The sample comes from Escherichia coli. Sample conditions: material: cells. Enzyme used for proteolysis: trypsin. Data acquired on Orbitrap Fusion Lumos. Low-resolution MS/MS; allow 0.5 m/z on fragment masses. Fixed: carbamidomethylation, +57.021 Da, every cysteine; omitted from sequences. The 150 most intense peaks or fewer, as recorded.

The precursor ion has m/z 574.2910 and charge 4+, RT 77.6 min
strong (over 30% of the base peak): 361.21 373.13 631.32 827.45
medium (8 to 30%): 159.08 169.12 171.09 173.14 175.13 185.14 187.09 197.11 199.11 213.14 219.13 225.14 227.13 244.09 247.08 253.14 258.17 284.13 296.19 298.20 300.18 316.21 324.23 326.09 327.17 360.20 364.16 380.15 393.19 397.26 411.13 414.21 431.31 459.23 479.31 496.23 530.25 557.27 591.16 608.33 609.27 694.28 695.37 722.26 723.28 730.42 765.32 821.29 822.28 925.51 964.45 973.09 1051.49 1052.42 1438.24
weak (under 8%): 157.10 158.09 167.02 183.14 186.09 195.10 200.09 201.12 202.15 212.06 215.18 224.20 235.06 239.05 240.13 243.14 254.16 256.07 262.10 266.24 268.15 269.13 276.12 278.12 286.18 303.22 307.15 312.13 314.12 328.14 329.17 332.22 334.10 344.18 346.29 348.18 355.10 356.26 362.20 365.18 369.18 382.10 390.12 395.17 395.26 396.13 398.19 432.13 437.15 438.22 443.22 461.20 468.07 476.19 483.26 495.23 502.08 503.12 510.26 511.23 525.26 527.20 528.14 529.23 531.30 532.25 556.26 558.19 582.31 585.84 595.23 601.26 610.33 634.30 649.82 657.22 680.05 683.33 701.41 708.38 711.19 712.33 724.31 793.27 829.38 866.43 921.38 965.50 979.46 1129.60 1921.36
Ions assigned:
175.13 y1 +R
303.22 y2 +Q
431.31 y3 +Q
530.25 y4 +V
631.32 y5 +T
316.21 y5++
730.42 y6 +V
827.45 y7 +P
964.45 y8 +H
459.23 y11+++ +WHS
227.13 b2 +(ac)-AL
364.16 b3 +H
479.31 b4 +D
240.13 b4++
608.33 b5 +E
722.26 b6 +N
821.29 b7 +V
411.13 b7++
157.10 y1-H2O
158.09 y1-NH3
199.11 a2
694.28 a6
414.21 y3-NH3 or y7++
1051.49 y9 or b18-H2O++
159.08 imm(W)
432.13 y3 iso1
531.30 y4 iso1
822.28 b7 iso1
965.50 y8 iso1
Top hit: (ac)-ALHDENVVWHSHPVTVQQR (near certain, 99%)
Share of listed intensity explained: 29% | Cleavages seen: 15 of 18 | Protein: Adenylyl-sulfate kinase (cysC, P0A6J2) | Protein positions: 2-20 | Taxon: Escherichia coli | Residues the ladder does not order: A1-L2, W9-S11